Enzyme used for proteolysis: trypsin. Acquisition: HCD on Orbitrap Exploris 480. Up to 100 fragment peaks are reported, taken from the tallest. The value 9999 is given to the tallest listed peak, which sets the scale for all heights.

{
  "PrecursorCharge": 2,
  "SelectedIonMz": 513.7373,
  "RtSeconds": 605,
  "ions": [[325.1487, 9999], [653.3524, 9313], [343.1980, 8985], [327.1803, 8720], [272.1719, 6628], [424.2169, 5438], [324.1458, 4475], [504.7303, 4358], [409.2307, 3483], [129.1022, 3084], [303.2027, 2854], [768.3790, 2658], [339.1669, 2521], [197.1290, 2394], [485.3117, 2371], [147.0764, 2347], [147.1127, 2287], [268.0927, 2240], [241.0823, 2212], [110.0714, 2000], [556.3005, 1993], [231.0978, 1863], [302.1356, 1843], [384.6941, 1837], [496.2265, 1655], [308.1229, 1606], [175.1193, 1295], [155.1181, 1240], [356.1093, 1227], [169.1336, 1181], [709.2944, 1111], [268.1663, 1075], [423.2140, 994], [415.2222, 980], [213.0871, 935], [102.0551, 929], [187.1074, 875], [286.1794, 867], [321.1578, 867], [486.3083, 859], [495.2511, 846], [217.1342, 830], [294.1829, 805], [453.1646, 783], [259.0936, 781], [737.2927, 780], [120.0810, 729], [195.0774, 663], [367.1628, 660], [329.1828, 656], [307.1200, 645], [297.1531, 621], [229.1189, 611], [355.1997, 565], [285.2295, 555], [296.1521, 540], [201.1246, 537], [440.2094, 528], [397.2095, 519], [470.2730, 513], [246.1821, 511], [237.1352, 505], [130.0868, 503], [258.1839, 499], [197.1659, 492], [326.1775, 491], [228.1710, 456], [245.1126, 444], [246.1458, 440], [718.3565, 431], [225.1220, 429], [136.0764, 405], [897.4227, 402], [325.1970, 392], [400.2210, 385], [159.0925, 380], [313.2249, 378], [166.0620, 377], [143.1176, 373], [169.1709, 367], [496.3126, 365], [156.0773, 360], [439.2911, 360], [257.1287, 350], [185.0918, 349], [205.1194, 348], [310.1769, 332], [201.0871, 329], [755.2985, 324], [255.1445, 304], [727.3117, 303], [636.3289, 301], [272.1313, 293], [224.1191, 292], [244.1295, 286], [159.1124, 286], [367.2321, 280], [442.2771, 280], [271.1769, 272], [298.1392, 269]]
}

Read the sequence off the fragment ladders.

A neutral mass of 1025.460 Da follows from the precursor at m/z 513.7373 with charge 2+.

y series read C-terminus first; origin at water plus a proton (19.018):
y1 175.1193: +156.1015 = R
y2 272.1719: +97.0526 = P
y3 409.2307: +137.0588 = H
y4 556.3005: +147.0698 = F
y5 653.3524: +97.0519 = P
y6 768.3790: +115.0266 = D
y7 897.4227: +129.0437 = E
From the final y ion to the whole peptide (MH+): 129.04 = E

In the b series, reading runs from the N-terminus and begins at a proton (1.007):
b2 259.0936: +258.0863 = tentatively E + E
b(n) 755.2985: +496.2049 = a stretch that the mass alone does not identify
Mass difference, last b ion to MH+ minus H2O: 253.16 = possibly P + R

With a calculated mass of 1025.457 Da, EEDPFHPR is the matched peptide.

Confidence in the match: 0.99
Marked peaks: 175.1193 y1, 272.1719 y2, 409.2307 y3, 556.3005 y4, 653.3524 y5, 327.1803 y5(2+), 768.3790 y6, 384.6941 y6(2+), 897.4227 y7, 259.0936 b2, 755.2985 b6, 255.1445 y2-NH3, 636.3289 y5-NH3, 440.2094 y7-H2O(2+), 241.0823 b2-H2O, 356.1093 b3-H2O, 453.1646 b4-H2O, 737.2927 b6-H2O, 102.0551 a1, 231.0978 a2, 504.7303 p-H2O(2+), 110.0714 immonium H, 120.0810 immonium F